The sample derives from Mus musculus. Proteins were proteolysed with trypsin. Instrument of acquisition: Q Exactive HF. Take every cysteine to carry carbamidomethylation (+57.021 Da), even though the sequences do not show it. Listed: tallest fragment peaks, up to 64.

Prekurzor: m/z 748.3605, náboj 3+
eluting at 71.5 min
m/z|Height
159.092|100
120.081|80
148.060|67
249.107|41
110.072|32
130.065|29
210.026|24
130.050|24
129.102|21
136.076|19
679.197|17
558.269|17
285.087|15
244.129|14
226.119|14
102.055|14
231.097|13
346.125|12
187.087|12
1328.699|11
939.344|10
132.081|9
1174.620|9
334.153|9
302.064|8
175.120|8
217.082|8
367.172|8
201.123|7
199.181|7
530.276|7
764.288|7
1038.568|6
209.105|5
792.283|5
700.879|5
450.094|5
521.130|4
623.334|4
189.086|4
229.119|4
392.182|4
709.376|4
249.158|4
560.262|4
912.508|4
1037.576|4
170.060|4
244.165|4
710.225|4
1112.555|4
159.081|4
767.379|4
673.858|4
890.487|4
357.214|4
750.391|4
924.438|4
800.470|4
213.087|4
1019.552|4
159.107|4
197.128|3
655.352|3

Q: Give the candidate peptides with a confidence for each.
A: KDLYLASVFHATAFEWDTE
Conf.: 0.99
Competing matches: none close

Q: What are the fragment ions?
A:
- 102.055: immonium E
- 110.072: immonium H
- 120.081: immonium F
- 130.050: y1-H2O
- 136.076: immonium Y
- 148.060: y1
- 159.092: immonium W
- 189.086: internal DT-CO
- 201.123: internal DL-CO
- 217.082: internal DT
- 226.119: b2-H2O
- 229.119: internal DL
- 231.097: y2-H2O
- 244.129: b2
- 249.107: y2
- 346.125: y3-H2O
- 357.214: b3
- 392.182: internal DLY
- 623.334: b11++
- 673.858: b12++
- 709.376: b13++
- 890.487: b8
- 1019.552: b9-H2O
- 1037.576: b9
- 1174.620: b10
- 1328.699: b12-H2O